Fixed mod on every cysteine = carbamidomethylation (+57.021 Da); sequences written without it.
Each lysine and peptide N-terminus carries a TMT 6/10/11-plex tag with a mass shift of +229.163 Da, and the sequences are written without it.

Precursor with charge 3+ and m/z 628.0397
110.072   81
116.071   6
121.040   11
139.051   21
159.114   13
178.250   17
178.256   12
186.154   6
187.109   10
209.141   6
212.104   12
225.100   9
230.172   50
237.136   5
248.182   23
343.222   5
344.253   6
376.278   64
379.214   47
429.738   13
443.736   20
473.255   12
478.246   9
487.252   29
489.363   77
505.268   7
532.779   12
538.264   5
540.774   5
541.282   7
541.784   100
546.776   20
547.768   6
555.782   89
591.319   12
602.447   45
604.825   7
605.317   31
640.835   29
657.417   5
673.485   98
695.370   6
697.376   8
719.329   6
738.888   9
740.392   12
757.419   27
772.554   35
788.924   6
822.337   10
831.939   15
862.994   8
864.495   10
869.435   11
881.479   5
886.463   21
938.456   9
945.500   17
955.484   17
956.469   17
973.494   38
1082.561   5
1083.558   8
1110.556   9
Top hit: RQQDESHVAILK
Chance of being right: 99%
Monoisotopic mass: 1881.0838 Da | Intensity explained: 69% | Bonds covered: 8 of 11 | Protein: Carbon monoxide dehydrogenase (Dhaf_2798, B8FXA3) | Protein's organism: Desulfitobacterium hafniense | Order not fixed by the main ion series: R1-D4
Peaks accounted for: imm H at 110.072 | internal HV-CO at 209.141 | internal SH at 225.100 | cleaved tag at 230.172 | internal HV at 237.136 | y1 at 376.278 | b4²⁺ at 379.214 | b5²⁺ at 443.736 | b6-H2O²⁺ at 478.246 | b6²⁺ at 487.252 | y2 at 489.363 | b7-H2O²⁺ at 546.776 | b7²⁺ at 555.782 | y3 at 602.447 | b8²⁺ at 605.317 | b9²⁺ at 640.835 | y4 at 673.485 | b10²⁺ at 697.376 | b4-NH3 at 740.392 | b4 at 757.419 | y5 at 772.554 | b5-NH3 at 869.435 | b5 at 886.463 | a6 at 945.500 | b6-H2O at 955.484 | b6-NH3 at 956.469 | b6 at 973.494 | a7 at 1082.561 | b7 at 1110.556

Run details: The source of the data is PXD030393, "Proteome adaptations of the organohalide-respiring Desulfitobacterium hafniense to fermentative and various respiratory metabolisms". This sample is of Desulfitobacterium hafniense DCB-2 origin. The proteins underwent trypsin digestion. Instrument: Orbitrap Fusion Lumos, HCD.